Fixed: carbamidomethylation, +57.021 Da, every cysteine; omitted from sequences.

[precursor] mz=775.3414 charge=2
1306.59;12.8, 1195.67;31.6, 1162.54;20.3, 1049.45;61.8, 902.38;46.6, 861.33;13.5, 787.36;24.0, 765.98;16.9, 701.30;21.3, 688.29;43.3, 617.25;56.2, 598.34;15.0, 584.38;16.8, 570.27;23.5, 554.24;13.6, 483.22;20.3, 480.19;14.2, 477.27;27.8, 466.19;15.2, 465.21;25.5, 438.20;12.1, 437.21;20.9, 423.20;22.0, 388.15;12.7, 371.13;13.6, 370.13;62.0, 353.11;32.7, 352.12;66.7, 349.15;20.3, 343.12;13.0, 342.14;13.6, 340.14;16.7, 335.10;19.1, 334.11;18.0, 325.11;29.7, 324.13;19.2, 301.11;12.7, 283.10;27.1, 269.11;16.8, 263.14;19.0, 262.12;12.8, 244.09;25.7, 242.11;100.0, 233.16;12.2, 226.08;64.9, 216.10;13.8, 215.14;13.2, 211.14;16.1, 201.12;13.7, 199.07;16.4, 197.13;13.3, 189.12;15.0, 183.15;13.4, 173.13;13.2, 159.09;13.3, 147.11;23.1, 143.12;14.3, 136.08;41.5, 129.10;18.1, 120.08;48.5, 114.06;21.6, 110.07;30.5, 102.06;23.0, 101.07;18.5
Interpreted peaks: a1 (102.06), Imm-H (110.07), Imm-F (120.08), SL-CO internal (173.13), y2 (189.12), SL internal (201.12), a2 (216.10), b2-H2O (226.08), b2 (244.09), b3-H2O (283.10), b3 (301.11), AHM internal (340.14), y3 (349.15), b4-H2O (370.13), b4 (388.15), DVAH internal (423.20), y4 (480.19), b5-H2O (483.22), y5 (617.25), y6 (688.29), y7 (787.36), y8 (902.38), y9 (1049.45), y10 (1162.54), y12 (1306.59)
Sequence: ENGSLFDVAHMCGL, very strong
Modifications: only the fixed ones
Theoretical neutral mass: 1548.6701 Da
Precursor mass error: -1.2 ppm
Share of listed intensity explained: 46%
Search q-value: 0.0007
Observed mass: 1548.668 Da
Specificity: one end was not made by the enzyme

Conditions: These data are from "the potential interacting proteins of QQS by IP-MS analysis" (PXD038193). Taxon: Arabidopsis thaliana. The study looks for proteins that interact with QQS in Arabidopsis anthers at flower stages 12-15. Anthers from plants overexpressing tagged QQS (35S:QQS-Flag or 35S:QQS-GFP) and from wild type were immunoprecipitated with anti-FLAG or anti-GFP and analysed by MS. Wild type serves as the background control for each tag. Sample details: material: anthers; time: flower stage 12-15; genotype: QQS overexpression (35S:QQS-Flag); extract: anti-FLAG immunoprecipitation. enzyme=trypsin. MS/MS on LTQ, fragmentation by HCD.